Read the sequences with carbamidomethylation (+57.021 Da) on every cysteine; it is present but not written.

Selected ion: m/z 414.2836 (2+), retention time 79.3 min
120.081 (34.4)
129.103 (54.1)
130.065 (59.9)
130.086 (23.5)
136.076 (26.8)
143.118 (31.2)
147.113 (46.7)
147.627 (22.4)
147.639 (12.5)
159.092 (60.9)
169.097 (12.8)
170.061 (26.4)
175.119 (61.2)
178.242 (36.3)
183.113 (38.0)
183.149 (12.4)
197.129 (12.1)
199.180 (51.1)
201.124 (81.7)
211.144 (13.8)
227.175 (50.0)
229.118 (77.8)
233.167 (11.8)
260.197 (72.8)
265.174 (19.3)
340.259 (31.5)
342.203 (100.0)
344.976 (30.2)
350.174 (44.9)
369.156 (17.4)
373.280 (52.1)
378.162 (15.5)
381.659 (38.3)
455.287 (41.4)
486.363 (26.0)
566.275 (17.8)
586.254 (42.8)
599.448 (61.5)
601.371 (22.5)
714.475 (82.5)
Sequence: LDLIILK
Chance of being right: 99%
Mods: none
Molecular formula: C40H74N8O10
Monoisotopic mass: 826.5528 Da
Explained intensity: 54%
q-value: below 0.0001
Neutral mass: 826.553 Da
Residues the ladder does not order: none
Peak identities:
| m/z | ion |
|---|---|
| 147.11 | y1 +K |
| 260.20 | y2 +L |
| 373.28 | y3 +I |
| 486.36 | y4 +I |
| 599.45 | y5 +L |
| 714.48 | y6 +D |
| 229.12 | b2 +LD |
| 342.20 | b3 +L |
| 455.29 | b4 +I |
| 129.10 | y1-H2O |
| 130.09 | y1-NH3 |
| 201.12 | a2 |
| 199.18 | int(LI-CO) |
| 227.18 | int(LI) |
| 340.26 | int(LII) |

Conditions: The sample was sourced from Moorella thermoacetica ATCC 39073. Conditions of this sample: strain: ATCC 39073. Proteolysis was carried out with trypsin. Precursors were fragmented using HCD; instrument: Orbitrap Fusion Lumos.